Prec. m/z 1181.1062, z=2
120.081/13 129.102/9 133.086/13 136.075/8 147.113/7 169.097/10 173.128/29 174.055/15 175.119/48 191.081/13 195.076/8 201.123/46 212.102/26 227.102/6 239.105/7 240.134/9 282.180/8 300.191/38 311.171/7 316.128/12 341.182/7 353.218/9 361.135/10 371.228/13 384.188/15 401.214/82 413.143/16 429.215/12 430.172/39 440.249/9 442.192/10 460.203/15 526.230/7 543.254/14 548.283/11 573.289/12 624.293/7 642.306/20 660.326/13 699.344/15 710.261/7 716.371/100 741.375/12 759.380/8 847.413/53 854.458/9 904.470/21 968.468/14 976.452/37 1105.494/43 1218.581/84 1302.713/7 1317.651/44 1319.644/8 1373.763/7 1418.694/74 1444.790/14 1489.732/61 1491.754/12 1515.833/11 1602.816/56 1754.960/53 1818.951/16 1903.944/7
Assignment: SIVASSDVLATVLEEMPAFPER, probability 99%
Elemental formula: C104H169N25O35S
Error: +1.9 ppm
Intensity explained: 68%
Bonds covered: 16 of 21
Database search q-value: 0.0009
Protein's organism: Spodoptera frugiperda
Precursor neutral mass: 2360.198 Da
Residues the ladder does not order: S1-I2, S6-V8, P17-A18, P20-E21
Assigned peaks:
mz,ion
716.37,y6
1218.58,y10
401.21,y3
1418.69,y12
1489.73,y13
1602.82,y14
847.41,y7
175.12,y1
201.12,b2
1317.65,y11
1105.49,y9
300.19,b3
976.45,y8
173.13,a2
642.31,b7-H2O
699.34,y6-NH3
384.19,y3-NH3
120.08,immonium F
371.23,b4
741.38,b8-H2O
548.28,y4
361.14,int ASSD
169.10,int PA
854.46,b9-H2O
440.25,b5-H2O
353.22,b4-H2O
282.18,b3-H2O
759.38,b8
1903.94,y17
227.10,int PE

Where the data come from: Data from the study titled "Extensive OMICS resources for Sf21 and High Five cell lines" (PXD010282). Organisms in this study: Spodoptera frugiperda and Trichoplusia ni. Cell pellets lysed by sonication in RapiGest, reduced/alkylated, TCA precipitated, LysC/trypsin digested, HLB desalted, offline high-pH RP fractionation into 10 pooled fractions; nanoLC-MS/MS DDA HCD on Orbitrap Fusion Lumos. The sample: strain: Sf21; material: cells; extract: tryptic peptides, high pH reversed-phase prefractionated; method: MaxQuant Andromeda peak list, HCD FTMS. Protein cleavage by trypsin. Note that fragments of known charge are reported as if singly charged.